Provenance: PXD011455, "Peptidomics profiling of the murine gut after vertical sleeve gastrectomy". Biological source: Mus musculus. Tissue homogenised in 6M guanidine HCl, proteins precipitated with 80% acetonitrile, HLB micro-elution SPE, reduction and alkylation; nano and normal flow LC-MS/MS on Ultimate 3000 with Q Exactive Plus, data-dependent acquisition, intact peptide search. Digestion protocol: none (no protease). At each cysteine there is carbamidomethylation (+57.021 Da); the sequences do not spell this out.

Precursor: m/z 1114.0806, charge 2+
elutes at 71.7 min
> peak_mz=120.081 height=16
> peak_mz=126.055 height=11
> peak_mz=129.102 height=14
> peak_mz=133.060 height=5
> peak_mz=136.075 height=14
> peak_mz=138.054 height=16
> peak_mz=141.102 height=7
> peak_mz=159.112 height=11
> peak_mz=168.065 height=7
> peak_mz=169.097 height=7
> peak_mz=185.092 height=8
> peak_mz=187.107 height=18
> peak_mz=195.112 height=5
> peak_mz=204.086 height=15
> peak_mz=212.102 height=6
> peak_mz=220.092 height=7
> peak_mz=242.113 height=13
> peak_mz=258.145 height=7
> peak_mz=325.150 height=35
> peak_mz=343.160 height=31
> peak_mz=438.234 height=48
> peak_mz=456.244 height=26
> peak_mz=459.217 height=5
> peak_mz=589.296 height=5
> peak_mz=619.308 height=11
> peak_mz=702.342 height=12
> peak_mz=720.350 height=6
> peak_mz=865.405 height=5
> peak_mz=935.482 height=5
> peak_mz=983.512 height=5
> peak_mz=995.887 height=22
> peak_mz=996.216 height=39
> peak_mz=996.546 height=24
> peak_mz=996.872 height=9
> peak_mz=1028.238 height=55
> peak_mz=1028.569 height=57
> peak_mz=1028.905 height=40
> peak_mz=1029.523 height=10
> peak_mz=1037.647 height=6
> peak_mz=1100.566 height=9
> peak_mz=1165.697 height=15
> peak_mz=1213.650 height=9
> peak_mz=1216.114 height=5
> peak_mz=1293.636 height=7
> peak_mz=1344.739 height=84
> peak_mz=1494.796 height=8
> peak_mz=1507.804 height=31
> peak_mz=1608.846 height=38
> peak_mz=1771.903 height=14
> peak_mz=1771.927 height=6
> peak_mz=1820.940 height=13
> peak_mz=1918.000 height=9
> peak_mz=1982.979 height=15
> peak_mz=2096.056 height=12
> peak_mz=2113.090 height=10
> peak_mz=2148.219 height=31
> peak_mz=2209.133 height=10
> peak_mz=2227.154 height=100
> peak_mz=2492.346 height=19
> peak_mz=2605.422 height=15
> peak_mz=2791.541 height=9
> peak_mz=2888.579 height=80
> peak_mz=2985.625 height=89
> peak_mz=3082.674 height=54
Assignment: (+42.01)-AAGTLYTYPENWRAFKALI
Confidence: 99%
Chemical formula: C106H155N25O28
Mass error: -0.3 ppm
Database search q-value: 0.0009
Taxon: Mus musculus
Order not shown by the fragments: A1-A2, P9-A17
Peak annotations:
mz,ion
120.081,immonium F
136.075,immonium Y
185.092,b2
242.113,b3
325.150,b4-H2O
343.160,b4
438.234,b5-H2O
456.244,b5
619.308,b6
702.342,b7-H2O
720.350,b7
865.405,b8-H2O
1344.739,y11
1507.804,y12
1608.846,y13
1771.927,y14
1982.979,b17
2096.056,b18
2227.154,p